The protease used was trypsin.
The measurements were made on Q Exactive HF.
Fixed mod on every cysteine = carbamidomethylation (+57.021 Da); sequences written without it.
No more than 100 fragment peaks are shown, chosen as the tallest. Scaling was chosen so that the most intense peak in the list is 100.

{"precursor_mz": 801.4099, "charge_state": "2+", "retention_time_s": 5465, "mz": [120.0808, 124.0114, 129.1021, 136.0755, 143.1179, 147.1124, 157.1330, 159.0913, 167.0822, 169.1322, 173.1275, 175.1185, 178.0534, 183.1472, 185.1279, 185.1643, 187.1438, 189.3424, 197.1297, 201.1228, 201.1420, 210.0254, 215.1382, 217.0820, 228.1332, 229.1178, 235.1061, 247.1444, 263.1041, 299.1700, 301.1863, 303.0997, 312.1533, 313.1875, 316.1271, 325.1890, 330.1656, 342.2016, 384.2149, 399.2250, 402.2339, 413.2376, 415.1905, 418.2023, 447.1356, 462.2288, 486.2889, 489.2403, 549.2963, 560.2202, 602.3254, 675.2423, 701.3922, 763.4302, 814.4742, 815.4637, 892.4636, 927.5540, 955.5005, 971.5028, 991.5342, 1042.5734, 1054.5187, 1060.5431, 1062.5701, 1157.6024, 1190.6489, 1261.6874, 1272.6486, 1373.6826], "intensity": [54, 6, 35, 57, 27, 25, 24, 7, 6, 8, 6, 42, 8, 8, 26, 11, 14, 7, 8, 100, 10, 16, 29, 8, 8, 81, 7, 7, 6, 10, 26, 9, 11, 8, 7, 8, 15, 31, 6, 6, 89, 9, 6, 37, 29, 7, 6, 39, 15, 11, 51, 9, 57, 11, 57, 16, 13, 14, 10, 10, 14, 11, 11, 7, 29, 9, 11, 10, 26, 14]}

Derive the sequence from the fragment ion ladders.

The neutral mass is 1600.805 Da for the 2+ precursor at m/z 801.4099.

Stepping through the y ions from the C-terminus, beginning from water plus a proton (19.018):
y1 175.1185: +156.1007 = R
y 418.2023: +243.0838 = a mass that would fit D + Q, or E + N, or G + W
y 489.2403: +71.0380 = A
y 602.3254: +113.0851 = L/I
y 701.3922: +99.0668 = V
y 814.4742: +113.0820 = L/I
y 927.5540: +113.0798 = L/I
y 1042.5734: +115.0194 = D
y 1157.6024: +115.0290 = D
y 1272.6486: +115.0462 = D
y 1373.6826: +101.0340 = T
From the last y ion to the whole peptide (MH+): 228.13 = a mass that would fit D + L/I, or E + V

From a start of one proton (1.007), the b ions read from the N-terminal end:
b2 229.1178: +228.1105 = a mass that would fit D + L/I, or E + V, or M + P
b3 330.1656: +101.0478 = T
b5 560.2202: +230.0546 = a gap consistent with D + D
b6 675.2423: +115.0221 = D

Partial sequence: [228.1105 Da]TDDDLLVLA[243.0838 Da]R. L = Leu or Ile.

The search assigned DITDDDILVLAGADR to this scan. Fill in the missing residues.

DI accounts for the 228.1105 gap (calc. 228.111).
GAD accounts for the 243.0838 gap (calc. 243.086).
Calculated mass 1600.794 Da; observed 1600.805 Da.

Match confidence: 90%
Fragment ions:
157.1330	int. LA-CO
175.1185	y1
185.1279	int. LA
187.1438	int. IT-CO
197.1297	int. IT-H2O
201.1228	a2
215.1382	int. IT
217.0820	int. TD
229.1178	b2
312.1533	b3-H2O
313.1875	int. LAGA
330.1656	b3
342.2016	int. DIL
399.2250	y8-NH3++
418.2023	y4
447.1356	int. TDDD
489.2403	y5
560.2202	b5
602.3254	y6
675.2423	b6
701.3922	y7
814.4742	y8
927.5540	y9
1042.5734	y10
1157.6024	y11
1272.6486	y12
1373.6826	y13